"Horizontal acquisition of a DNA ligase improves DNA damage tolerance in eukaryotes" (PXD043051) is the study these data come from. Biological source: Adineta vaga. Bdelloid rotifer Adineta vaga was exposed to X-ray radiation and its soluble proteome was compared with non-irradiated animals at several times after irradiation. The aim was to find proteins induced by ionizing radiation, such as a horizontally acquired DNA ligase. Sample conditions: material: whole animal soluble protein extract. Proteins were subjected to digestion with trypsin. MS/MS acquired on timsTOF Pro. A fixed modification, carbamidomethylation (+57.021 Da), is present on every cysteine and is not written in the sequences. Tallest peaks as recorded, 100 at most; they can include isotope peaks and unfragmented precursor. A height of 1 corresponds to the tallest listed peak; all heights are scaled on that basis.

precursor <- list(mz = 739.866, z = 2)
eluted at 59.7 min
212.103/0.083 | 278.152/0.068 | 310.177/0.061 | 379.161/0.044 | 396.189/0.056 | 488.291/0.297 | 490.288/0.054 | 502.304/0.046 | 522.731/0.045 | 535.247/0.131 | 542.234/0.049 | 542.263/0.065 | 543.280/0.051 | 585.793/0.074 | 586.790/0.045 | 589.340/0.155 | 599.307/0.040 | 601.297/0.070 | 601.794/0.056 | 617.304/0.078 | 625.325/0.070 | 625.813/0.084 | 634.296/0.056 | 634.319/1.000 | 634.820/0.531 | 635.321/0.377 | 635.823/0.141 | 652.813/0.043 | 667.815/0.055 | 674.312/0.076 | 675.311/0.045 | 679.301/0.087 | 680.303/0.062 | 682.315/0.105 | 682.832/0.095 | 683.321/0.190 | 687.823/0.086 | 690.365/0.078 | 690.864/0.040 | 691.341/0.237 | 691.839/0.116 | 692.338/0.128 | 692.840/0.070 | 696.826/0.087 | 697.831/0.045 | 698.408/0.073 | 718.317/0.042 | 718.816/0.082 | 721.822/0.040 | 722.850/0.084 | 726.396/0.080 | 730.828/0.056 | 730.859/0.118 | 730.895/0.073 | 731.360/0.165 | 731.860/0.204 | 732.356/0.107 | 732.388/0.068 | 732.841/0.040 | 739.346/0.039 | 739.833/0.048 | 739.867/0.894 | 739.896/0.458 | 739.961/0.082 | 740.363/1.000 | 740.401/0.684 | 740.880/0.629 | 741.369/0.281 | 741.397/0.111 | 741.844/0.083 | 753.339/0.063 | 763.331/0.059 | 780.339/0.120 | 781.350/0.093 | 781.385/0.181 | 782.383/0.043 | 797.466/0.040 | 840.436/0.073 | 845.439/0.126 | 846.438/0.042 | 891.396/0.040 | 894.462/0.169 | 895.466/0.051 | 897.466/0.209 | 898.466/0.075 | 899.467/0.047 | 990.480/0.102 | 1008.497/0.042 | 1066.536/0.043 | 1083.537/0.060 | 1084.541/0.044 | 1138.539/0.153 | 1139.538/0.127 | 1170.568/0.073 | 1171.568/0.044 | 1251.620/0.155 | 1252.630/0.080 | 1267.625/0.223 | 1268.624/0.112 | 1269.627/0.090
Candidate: PNPSWGNHTPIMK, 99%
Modifications: none | Elemental formula: C66H99N19O18S | Theoretical neutral mass: 1477.7136 Da | Share of listed intensity explained: 56% | Residues whose order the peaks leave open: P10-I11, M12-K13
Peak assignments: 212.10 is b_2 | 278.15 is y_2 | 379.16 is b_4-17 | 396.19 is b_4 | 488.29 is y_4 | 542.23 is internal PSWGN | 585.79 is y_10^2+ | 589.34 is y_5 | 601.30 is b_11^2+ | 601.79 is b_11^2+ M+1 | 625.33 is y_11-18^2+ | 625.81 is y_11-17^2+ | 634.32 is y_11^2+ | 634.82 is y_11^2+ M+1 | 635.32 is y_11^2+ M+2 | 635.82 is y_11^2+ M+3 | 679.30 is internal PSWGNH | 680.30 is internal PSWGNH M+1 | 682.83 is y_12-17^2+ | 691.34 is y_12^2+ | 691.84 is y_12^2+ M+1 | 692.34 is y_12^2+ M+2 | 692.84 is y_12^2+ M+3 | 726.40 is y_6 | 730.86 is parent-18^2+ | 731.36 is parent-17^2+ | 731.86 is parent-17^2+ M+1 | 732.36 is parent-17^2+ M+2 | 739.87 is parent^2+ | 740.36 is parent^2+ M+1 | 753.34 is b_7 | 840.44 is y_7 | 897.47 is y_8 | 898.47 is y_8 M+1 | 899.47 is y_8 M+2 | 1066.54 is y_9-17 | 1083.54 is y_9 | 1084.54 is y_9 M+1 | 1170.57 is y_10 | 1171.57 is y_10 M+1 | 1267.63 is y_11 | 1268.62 is y_11 M+1 | 1269.63 is y_11 M+2